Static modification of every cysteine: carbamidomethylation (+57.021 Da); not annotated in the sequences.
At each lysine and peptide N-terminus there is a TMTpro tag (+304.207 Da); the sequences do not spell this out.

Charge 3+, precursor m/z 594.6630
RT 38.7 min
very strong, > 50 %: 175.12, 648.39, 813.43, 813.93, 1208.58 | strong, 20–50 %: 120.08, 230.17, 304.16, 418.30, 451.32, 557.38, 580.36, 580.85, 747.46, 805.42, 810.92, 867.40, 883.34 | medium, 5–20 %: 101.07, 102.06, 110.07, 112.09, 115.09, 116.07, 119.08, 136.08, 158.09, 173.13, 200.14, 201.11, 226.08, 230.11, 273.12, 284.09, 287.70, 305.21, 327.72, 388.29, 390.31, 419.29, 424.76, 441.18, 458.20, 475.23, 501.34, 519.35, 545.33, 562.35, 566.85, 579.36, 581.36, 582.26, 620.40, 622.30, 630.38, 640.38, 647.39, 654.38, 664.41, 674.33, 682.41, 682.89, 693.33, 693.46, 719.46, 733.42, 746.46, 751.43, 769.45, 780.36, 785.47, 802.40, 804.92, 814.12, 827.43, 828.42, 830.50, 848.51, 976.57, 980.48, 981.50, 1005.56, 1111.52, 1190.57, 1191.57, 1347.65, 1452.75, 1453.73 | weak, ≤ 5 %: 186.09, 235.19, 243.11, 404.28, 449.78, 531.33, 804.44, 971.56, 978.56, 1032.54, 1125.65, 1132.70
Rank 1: LRPMLSSAFGQDR - 0.99
Formula: C71[13C]7H129N21[15N]2O22S; Precursor error: +5.2 ppm; Share of listed intensity explained: 39%; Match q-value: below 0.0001; Source protein: Calcium binding protein 1 (Cabp1, D3Z1M4); Residues: 188-200; Organism: Mus musculus; Precursor neutral mass: 1780.967 Da; Order not fixed by the main ion series: Q11-D12
Interpreted peaks: 101.07: immonium Q, 112.09: immonium R-NH3, 120.08: immonium F, 158.09: y1-NH3+, 175.12: y1+, 273.12: y2-NH3+, 287.70: b2++, 305.21: whole tag, 327.72: b3-NH3++, 390.31: a1+, 418.30: b1+, 449.78: b5-NH3++, 458.20: y4-NH3+, 475.23: y4+, 545.33: b7++, 557.38: b2-NH3+, 580.85: b8++, 622.30: y5+, 654.38: b9++, 674.33: y12-NH3++, 682.89: b10++, 693.33: y6+, 780.36: y7+, 785.47: b4-NH3+, 804.44: b12++, 867.40: y8+, 980.48: y9+, 1111.52: y10+, 1190.57: y11-H2O+, 1191.57: y11-NH3+, 1208.58: y11+, 1347.65: y12-NH3+
Probable second peptide in the scan: LTEVTQNIEK, charge 3, m/z 595.02; its peaks: 451.32: y1+, 519.35: b2+, 580.36: y2+, 648.39: b3+, 747.46: b4+, 848.51: b5+, 976.57: b6+

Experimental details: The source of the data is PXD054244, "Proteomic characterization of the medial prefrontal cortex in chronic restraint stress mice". The sample was prepared from Mus musculus. Experimental condition: material: medial prefrontal cortex. The protease used was trypsin. Mass spectrometer used: Orbitrap Fusion Lumos.